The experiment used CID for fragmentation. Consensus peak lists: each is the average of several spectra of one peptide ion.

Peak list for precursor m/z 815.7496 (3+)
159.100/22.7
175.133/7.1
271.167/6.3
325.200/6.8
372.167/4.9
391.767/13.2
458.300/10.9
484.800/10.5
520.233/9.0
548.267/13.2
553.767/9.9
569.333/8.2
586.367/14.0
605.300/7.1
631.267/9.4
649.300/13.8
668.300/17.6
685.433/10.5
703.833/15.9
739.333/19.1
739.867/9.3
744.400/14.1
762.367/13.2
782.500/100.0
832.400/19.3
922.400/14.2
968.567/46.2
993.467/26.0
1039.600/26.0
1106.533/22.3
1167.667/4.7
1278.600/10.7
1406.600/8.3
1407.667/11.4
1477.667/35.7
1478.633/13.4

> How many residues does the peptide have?
Number of residues: 23.

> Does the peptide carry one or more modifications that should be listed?
Yes, cyclisation to pyroglutamate on Q1 and carbamidomethylation on C8.

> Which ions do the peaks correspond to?
271.167 (y2-17), 458.300 (y4), 484.800 (y8^2), 548.267 (b5), 553.767 (b10^2), 569.333 (y5-17), 586.367 (y5), 631.267 (b6-18), 649.300 (b6), 668.300 (b13^2), 685.433 (y6), 703.833 (b14^2), 739.333 (b15^2), 762.367 (b7), 782.500 (y7), 832.400 (b16^2), 922.400 (b8), 968.567 (y8), 993.467 (b9), 1039.600 (y9), 1106.533 (b10), 1167.667 (y11), 1278.600 (b12), 1406.600 (b14), 1477.667 (b15)

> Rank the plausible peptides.
Q[-17.0265]IEGHTIC[+57.0215]ALGDGAAWPVQGLIR, 0.99

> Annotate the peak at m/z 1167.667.
The m/z 1167.667 peak is y11, meaning the last 11 residues (GAAWPVQGLIR), charge 1+.

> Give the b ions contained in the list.
b5, b6, b7, b8, b9, b10, b12, b13, b14, b15 and b16.